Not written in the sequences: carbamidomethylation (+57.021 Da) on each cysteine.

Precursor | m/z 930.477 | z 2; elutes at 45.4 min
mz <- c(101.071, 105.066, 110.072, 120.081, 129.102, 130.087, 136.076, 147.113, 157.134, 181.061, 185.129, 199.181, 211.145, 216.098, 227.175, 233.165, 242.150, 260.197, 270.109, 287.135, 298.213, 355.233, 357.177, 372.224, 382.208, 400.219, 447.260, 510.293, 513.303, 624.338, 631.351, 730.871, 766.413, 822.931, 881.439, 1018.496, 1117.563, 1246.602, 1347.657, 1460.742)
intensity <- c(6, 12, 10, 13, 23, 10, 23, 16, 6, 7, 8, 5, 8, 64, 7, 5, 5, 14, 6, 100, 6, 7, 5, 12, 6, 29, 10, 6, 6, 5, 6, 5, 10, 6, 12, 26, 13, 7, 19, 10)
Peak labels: y1 +K (147.113) | y2 +L (260.197) | y4 +SY (510.293) | y5 +N (624.338) | y7 +AA (766.413) | y8 +D (881.439) | y9 +H (1018.496) | y10 +V (1117.563) | y11 +E (1246.602) | y12 +T (1347.657) | y13 +L (1460.742) | y13(2+) (730.871) | y15(2+) +AL (822.931) | b2 +SQ (216.098) | b3 +A (287.135) | b4 +L (400.219) | b5 +L (513.303) | y1-H2O (129.102) | y1-NH3 (130.087) | b3-NH3 (270.109) | b4-H2O (382.208) | a4 (372.224) | AL-CO internal (157.134) | AL internal (185.129) | LL-CO internal (199.181) | LL internal (227.175) | ALL internal (298.213) | Imm-Q (101.071) | Imm-H (110.072) | Imm-Y (136.076)
Proposed peptide: SQALLTEVHDAANSYLK
Certainty: 0.99
Next best: none found
Chemical formula: C81H130N22O28; Intensity explained: 86%; Order taken from the database: S1-Q2, S14-Y15

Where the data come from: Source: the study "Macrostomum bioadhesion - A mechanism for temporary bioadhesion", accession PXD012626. The material is from Macrostomum lignano. Sample details: strain: DV1. Digestion enzyme: trypsin. Acquisition: HCD on Q Exactive.